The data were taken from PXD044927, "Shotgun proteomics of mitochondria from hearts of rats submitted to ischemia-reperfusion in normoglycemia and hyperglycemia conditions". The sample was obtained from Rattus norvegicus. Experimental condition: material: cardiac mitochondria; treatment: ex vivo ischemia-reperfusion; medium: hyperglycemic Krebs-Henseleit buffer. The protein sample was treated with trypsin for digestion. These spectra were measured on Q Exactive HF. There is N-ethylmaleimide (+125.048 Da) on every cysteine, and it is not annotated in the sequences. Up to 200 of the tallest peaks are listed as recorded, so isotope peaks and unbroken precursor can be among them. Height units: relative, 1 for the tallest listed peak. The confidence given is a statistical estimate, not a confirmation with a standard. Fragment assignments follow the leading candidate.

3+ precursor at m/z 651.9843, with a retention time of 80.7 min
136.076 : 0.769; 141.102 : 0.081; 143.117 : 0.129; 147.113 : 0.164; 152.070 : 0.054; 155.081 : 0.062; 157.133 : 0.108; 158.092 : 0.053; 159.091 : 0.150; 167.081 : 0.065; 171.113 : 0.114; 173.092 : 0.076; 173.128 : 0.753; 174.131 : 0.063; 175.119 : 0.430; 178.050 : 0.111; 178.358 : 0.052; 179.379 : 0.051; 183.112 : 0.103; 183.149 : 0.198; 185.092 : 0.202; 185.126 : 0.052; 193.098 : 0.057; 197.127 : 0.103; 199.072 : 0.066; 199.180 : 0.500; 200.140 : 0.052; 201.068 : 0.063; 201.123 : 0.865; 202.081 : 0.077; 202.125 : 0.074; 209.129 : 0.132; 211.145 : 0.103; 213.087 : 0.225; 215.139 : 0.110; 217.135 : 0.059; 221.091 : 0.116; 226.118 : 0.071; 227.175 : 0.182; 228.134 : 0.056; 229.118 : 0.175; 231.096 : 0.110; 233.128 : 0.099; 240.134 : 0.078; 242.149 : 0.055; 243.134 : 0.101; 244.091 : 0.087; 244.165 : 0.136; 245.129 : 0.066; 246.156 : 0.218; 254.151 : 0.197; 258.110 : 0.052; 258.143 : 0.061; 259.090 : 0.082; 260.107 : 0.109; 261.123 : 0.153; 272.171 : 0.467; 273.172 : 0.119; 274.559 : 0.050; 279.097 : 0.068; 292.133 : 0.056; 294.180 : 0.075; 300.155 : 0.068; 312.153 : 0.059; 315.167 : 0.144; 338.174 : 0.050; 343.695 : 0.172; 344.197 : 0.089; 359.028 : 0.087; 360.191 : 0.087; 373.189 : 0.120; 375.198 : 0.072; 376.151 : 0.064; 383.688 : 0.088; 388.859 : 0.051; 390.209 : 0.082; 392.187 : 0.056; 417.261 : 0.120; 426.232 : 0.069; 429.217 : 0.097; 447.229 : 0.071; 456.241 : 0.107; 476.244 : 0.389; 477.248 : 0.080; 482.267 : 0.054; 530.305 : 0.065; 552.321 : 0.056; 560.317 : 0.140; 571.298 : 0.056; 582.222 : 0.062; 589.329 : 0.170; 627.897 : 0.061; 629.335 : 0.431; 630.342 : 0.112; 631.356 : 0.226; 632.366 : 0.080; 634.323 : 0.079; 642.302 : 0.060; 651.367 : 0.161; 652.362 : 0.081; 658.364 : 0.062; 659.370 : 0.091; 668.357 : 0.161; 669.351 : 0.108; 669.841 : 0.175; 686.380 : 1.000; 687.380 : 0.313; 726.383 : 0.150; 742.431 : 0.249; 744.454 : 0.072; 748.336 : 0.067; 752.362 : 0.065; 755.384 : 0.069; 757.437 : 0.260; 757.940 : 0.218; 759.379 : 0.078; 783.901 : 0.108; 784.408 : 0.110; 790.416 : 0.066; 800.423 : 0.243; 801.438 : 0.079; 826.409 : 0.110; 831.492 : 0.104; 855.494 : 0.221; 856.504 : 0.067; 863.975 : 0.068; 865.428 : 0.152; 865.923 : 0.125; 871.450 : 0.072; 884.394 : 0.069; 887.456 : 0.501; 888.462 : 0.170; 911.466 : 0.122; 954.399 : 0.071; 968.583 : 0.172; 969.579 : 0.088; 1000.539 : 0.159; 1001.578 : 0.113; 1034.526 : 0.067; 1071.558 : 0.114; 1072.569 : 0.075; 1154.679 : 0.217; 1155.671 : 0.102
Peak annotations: y1+ +R (175.119), y2+ +A (246.156), y3+ +E (375.198), y4+ +T (476.244), y5+ +L (589.329), y6+ +P (686.380), y6++ (343.695), y7+ +N (800.423), y8+ +S (887.456), y9+ +L (1000.539), b2+ +YG (221.091), b5+ +MTE (582.222), b9+ (954.399), y1-NH3+ (158.092), y6-NH3+ (669.351), a2+ (193.098), int. GMA (260.107), int. EIG (300.155), int. LSN (315.167), int. IGMA (373.189), int. NPLT (426.232), Y immonium (136.076), y6++ M+1 (344.197), y4+ M+1 (477.248), y6+ M+1 (687.380), y8+ M+1 (888.462)
First choice: YGMTEIGMALSNPLTEAR - 0.99
PTMs: none
Formula: C83H136N22O28S2
Monoisotopic mass: 1952.9336 Da
Explained intensity: 29%
Cleavages seen: 11 of 17
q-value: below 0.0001
From protein: Acyl-CoA synthetase family member 3 (Acsf3, D3ZUX7)
Protein positions: 438-455
Organism: Rattus norvegicus
Observed mass: 1952.931 Da